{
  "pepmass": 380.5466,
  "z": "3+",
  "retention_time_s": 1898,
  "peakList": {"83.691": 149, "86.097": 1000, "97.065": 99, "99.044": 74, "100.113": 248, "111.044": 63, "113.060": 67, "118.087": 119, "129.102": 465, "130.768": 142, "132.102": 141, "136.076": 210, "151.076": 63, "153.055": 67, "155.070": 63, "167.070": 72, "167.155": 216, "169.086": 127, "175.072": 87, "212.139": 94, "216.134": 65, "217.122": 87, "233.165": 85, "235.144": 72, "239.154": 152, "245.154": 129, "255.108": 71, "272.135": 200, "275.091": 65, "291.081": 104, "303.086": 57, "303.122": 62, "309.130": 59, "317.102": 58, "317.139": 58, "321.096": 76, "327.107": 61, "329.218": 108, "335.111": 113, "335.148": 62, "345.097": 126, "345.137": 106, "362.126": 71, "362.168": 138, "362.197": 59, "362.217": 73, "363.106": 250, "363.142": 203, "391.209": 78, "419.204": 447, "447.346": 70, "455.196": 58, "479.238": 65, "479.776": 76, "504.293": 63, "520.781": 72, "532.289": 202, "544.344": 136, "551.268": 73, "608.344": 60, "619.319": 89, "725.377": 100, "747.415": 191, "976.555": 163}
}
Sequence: DRFLSKM(+15.99)KV
Probability correct: 0.99
Modifications: oxidation on M7; Chemical formula: C50H86N14O14S; Theoretical neutral mass: 1138.6169 Da; Backbone bonds with an ion: 6 of 8; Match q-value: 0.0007; Protein match: Cyclin-G1 (CCNG1, P51959); Organism: Homo sapiens; Neutral mass: 1138.618 Da; Order not fixed by the main ion series: D1-R2, M7-K8
Peak identities: {"imm. L/I": 86.097, "b3+": 419.204, "b4+": 532.289, "b2+": 272.135, "b6+": 747.415, "y5-CH4SO+": 544.344, "y1+": 118.087, "y3-CH4SO+": 329.218, "b5+": 619.319, "a3+": 391.209, "b2-NH3+": 255.108, "a4+": 504.293, "y5+": 608.344}

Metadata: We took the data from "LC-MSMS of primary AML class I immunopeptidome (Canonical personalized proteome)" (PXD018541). This sample is of Homo sapiens origin. Conditions of this sample: material: leukemic blasts; clinical group: acute myeloid leukemia; extract: MHC class I peptides. The experiment did not involve protease digestion of the sample. The measurements were made on Q Exactive HF.